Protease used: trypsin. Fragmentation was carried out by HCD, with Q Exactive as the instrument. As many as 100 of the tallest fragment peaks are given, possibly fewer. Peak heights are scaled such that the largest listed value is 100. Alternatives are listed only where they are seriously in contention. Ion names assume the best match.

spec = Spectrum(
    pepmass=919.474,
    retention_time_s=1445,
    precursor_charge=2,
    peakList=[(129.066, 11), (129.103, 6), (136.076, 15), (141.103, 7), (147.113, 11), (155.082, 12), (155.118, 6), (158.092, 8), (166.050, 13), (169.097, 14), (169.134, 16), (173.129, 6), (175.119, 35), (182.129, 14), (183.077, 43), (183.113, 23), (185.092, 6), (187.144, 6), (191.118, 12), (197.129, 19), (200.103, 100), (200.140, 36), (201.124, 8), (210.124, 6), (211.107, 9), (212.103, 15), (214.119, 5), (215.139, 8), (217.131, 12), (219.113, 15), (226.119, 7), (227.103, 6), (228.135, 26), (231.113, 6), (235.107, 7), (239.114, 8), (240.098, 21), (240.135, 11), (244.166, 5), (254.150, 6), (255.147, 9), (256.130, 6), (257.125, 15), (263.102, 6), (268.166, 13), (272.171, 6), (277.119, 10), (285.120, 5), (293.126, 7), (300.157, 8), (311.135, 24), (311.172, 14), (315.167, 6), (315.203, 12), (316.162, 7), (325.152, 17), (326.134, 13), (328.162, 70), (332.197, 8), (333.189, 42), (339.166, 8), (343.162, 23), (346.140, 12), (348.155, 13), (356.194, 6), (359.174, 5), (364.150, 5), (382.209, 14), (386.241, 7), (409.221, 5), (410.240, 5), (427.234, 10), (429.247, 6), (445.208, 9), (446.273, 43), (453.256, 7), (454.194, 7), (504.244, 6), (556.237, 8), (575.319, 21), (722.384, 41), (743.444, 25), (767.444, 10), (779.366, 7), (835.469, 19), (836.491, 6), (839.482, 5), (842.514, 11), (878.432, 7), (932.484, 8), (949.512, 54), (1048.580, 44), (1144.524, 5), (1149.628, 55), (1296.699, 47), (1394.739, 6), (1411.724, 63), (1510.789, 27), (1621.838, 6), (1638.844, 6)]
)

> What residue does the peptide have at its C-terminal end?
Arginine, i.e. R.

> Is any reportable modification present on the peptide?
No reportable modification.

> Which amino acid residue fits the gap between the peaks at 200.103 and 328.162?
The residue mass of glutamine (Q) is 128.059, which matches the gap of 128.059.

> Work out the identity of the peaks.
158.092 y1-NH3, 173.129 int TV-CO, 175.119 y1, 183.077 b2-NH3, 183.113 int TV-H2O, 200.103 b2, 200.140 int QV-CO, 201.124 int TV, 214.119 int VN, 228.135 int QV, 235.107 int DF-CO, 257.125 int QQ, 263.102 int DF, 277.119 int FE, 300.157 int EIG, 311.135 b3-NH3, 315.167 int TVN, 316.162 y3-NH3, 328.162 b3, 333.189 y3, 343.162 int QVD, 346.140 int DFT-H2O, 356.194 int QQV, 364.150 int DFT, 409.221 b4-H2O, 427.234 b4, 429.247 y4-NH3, 446.273 y4, 504.244 int NIFE, 575.319 y5, 722.384 y6, 835.469 y7, 932.484 y8-NH3, 949.512 y8, 1048.580 y9, 1149.628 y10, 1296.699 y11, 1411.724 y12, 1510.789 y13, 1621.838 y14-NH3, 1638.844 y14

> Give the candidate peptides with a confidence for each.
AQQVDFTVNIFEIGTR
Est. probability: 99%

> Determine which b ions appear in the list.
b2, b3 and b4.

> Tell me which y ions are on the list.
y1, y3, y4, y5, y6, y7, y8, y9, y10, y11, y12, y13 and y14.